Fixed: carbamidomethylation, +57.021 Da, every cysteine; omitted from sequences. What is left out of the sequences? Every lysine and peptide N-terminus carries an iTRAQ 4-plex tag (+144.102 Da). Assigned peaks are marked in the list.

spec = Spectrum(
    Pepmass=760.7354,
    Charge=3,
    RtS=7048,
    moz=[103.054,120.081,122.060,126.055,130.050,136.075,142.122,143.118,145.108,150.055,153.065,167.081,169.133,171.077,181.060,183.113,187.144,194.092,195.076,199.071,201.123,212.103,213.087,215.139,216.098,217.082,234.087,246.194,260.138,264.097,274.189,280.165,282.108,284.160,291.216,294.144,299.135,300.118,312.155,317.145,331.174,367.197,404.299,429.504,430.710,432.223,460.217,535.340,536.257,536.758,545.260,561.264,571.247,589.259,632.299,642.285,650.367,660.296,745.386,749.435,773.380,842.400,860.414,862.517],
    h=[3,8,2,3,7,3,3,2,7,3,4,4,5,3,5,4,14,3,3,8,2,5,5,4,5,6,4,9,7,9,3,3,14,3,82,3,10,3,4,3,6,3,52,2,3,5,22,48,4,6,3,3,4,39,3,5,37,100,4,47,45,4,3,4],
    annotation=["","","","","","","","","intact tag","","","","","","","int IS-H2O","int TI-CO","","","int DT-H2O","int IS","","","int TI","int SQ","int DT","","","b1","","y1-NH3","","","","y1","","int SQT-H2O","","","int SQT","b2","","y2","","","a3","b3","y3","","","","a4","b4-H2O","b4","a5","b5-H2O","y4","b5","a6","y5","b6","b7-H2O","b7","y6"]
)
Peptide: DAEEAISQTIDTIVDMIK (confidence 0.99)
Elemental formula: C92[13C]6H166N22[15N]2O35S; Bond coverage: 13 of 17; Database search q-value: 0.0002; Source protein: Collagen alpha-1(VI) chain (COL6A1, P12109); Taxon: Homo sapiens; Observed mass: 2279.184 Da

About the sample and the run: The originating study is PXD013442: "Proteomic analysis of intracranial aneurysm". Material from Homo sapiens was analysed. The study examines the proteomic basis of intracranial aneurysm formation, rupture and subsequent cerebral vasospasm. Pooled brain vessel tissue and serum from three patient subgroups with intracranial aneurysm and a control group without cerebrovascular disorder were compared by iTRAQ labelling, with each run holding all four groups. Recorded for this sample: material: brain vessel tissue; groups in itraq mix: control and three intracranial aneurysm subgroups (pooled). The proteins had been digested by trypsin. The mass spectrometer used was LTQ Orbitrap, with HCD as the fragmentation method.